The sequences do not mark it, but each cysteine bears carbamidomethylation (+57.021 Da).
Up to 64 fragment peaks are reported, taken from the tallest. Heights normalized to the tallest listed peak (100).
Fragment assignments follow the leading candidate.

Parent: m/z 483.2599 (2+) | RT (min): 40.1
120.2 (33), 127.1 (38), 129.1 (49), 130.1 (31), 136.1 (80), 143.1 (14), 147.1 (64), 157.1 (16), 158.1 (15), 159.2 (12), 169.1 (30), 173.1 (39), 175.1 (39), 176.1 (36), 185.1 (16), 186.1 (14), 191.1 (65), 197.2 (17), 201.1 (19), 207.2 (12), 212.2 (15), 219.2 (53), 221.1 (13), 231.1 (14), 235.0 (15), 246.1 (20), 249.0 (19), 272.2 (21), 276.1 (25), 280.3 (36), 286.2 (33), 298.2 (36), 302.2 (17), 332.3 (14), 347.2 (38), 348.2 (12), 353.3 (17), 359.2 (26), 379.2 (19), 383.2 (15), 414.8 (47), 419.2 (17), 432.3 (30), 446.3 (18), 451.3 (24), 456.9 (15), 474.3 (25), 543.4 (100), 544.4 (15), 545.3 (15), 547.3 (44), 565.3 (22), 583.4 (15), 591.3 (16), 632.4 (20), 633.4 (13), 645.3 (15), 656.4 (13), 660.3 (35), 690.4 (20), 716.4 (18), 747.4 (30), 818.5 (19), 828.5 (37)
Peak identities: [(129.1, "y1-H2O"), (147.1, "y1"), (191.1, "a2"), (201.1, "b2-H2O"), (219.2, "b2"), (246.1, "y2"), (272.2, "y5 2+"), (276.1, "b3"), (347.2, "y3"), (446.3, "y4"), (474.3, "precursor-H2O 2+"), (543.4, "y5"), (544.4, "y5 isotope"), (591.3, "a6"), (690.4, "y6"), (747.4, "y7"), (818.5, "y8")]
Sequence: M(ox)AGFPVTVK
Confidence: 99%
PTMs: oxidation on M1; Chemical formula: C44H72N10O12S; Calculated mass: 964.5052 Da; Precursor error: +0.1 ppm; Bond coverage: 8 of 8; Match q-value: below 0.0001; Organism: Mycolicibacterium smegmatis; Order not shown by the fragments: none

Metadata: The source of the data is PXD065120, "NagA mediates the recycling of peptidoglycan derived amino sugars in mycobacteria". Species sampled: Mycolicibacterium smegmatis. Sample conditions: material: whole cells; medium: Middlebrook 7H9; time: mid-exponential phase (OD600 0.8); genotype: wild type. Enzyme used for proteolysis: trypsin. The data come from Orbitrap Fusion. Fragment m/z values are accurate only to about 0.5.